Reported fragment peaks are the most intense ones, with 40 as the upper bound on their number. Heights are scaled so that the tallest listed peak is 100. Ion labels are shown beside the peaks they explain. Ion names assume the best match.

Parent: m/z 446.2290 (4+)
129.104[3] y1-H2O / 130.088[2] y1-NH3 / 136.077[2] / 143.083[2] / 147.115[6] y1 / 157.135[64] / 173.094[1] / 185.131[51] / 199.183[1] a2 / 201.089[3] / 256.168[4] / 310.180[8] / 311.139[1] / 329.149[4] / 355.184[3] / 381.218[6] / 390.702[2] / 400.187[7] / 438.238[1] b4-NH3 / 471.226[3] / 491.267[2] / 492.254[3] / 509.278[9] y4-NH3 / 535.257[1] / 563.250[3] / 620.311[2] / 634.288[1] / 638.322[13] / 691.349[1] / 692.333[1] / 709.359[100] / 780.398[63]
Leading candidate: LLNNGAEEDKGDEIHK, uncertain
Observed mass: 1780.887 Da

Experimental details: The sample: material: bacterial cells; medium: meat simulation medium; time: exponential growth phase. Digestion protease: trypsin. The fragmentation method was HCD, and the measurements were made on Q Exactive HF-X.